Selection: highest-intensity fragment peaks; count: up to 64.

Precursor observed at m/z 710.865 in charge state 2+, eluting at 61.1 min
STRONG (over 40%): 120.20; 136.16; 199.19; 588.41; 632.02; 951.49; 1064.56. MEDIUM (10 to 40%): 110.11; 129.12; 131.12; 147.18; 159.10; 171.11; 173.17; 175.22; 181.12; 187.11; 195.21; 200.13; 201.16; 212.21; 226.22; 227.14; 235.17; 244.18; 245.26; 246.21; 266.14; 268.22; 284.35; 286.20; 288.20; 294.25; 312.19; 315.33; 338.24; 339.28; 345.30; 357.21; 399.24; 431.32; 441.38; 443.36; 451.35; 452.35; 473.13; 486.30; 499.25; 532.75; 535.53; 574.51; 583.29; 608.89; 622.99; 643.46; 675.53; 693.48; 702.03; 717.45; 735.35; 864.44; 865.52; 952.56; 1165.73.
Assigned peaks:
| m/z | ion |
|---|---|
| 951.49 | y7 |
| 632.02 | y10^2+ |
| 1064.56 | y8 |
| 136.16 | immonium Y |
| 588.41 | y4 |
| 120.20 | immonium F |
| 864.44 | y6 |
| 175.22 | y1 |
| 717.45 | y5 |
| 339.28 | b4-H2O |
| 338.24 | y2 |
| 702.03 | p-H2O^2+ |
| 110.11 | immonium H |
| 1165.73 | y9 |
| 675.53 | y11^2+ |
| 452.35 | b5-H2O |
| 159.10 | b2 |
| 357.21 | b4 |
| 451.35 | y3 |
| 865.52 | y6 M+1 |
| 131.12 | a2 |
First choice: ASPTLSFEHIYR
Posterior probability: 99%
Close rivals: n/a
Molecular formula: C65H97N17O19
Monoisotopic mass: 1419.7147 Da
Intensity explained: 47%
Bond coverage: 11 of 11
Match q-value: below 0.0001
Observed mass: 1419.715 Da

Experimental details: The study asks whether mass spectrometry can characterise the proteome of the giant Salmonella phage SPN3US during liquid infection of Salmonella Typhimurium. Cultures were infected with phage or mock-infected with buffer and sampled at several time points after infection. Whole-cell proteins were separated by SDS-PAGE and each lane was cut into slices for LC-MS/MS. Sample conditions: organism: Salmonella enterica serovar Typhimurium; material: cells; medium: M9CA medium with glucose. The protease here was trypsin. The instrument was Orbitrap Fusion Lumos. Fragment masses are of low resolution, good to about 0.5 m/z.